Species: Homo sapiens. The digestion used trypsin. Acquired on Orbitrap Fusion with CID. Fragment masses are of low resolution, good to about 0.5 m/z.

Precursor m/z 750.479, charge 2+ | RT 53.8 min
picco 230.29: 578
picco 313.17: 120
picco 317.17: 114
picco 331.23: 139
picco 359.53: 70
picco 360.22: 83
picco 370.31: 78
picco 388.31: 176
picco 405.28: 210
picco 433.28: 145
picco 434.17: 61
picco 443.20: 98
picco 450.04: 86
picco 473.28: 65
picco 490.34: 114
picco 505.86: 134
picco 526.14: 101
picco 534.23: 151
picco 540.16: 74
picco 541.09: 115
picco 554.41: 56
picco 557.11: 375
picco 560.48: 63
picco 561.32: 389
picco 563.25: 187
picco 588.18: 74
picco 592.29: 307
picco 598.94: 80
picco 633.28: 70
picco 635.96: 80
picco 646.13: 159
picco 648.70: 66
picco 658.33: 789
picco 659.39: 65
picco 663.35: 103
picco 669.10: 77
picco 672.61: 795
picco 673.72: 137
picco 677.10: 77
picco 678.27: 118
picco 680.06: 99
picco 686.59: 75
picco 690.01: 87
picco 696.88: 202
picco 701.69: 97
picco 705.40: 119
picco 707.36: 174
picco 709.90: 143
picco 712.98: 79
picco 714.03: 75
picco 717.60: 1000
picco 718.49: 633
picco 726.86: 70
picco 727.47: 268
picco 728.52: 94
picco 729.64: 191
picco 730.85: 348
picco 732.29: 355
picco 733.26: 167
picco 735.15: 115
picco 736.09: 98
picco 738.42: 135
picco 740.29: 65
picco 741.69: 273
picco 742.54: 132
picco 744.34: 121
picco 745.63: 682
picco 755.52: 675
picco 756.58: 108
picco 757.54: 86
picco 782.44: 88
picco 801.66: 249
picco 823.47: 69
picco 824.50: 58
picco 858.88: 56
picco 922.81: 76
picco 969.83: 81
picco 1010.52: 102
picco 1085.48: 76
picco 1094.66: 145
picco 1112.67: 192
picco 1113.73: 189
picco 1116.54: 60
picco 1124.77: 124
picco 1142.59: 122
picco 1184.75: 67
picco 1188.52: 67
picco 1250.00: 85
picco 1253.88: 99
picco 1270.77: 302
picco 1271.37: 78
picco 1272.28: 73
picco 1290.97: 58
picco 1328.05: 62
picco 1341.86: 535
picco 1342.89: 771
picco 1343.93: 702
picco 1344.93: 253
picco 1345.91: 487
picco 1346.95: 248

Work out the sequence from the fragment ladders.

The precursor at m/z 750.479 with charge 2+ has a neutral mass of 1498.943 Da.

y series from the C-terminal end, starting value H2O + H+ (19.018):
y2 433.28: +414.26 = a gap that may be G + K(+229.16) (this step gives no order)
y3 490.34: +57.06 = G
y4 561.32: +70.98 = A
y5 658.33: +97.01 = P
y6 755.52: +97.19 = P
y7 1112.67: +357.15 = K(+229.16)
Step from the last y ion to MH+: 387.28 = a gap that may be A + S, or G + T, after taking off the terminal +229.16 (this step gives no order)

b ladder as read from the N-terminus, with a proton (1.007) as the base:
b1 317.17: +316.16 = S with the terminal +229.16
b2 388.31: +71.14 = A
b3 745.63: +357.32 = K(+229.16)
b(n) 1010.52: +264.89 = a gap that may be H + Q (this step gives no order)
b(n) 1124.77: +114.25 = a mass that would fit N, or G + G
How far from the last b ion to MH+ minus water? 357.17 = K(+229.16)

Joining the ladders at b 1124.77 and y 433.28: 57.09 = G

The match is the peptide [TMT6plex]-SAK[TMT6plex]PPAGGK[TMT6plex]. Its calculated mass is 1498.944 Da.

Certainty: confident
Peaks accounted for:
- b1, 317.17
- a2, 360.22
- b2-18, 370.31
- b2, 388.31
- y2, 433.28
- y3-17, 473.28
- y3, 490.34
- y7(2+), 557.11
- y4, 561.32
- y8(2+), 592.29
- y5, 658.33
- y5 13C, 659.39
- a3, 717.60
- b3-18, 727.47
- y6-17, 738.42
- prec-18(2+), 741.69
- b3, 745.63
- y6, 755.52
- y6 13C, 756.58
- b6, 1010.52
- y7, 1112.67
- b8, 1124.77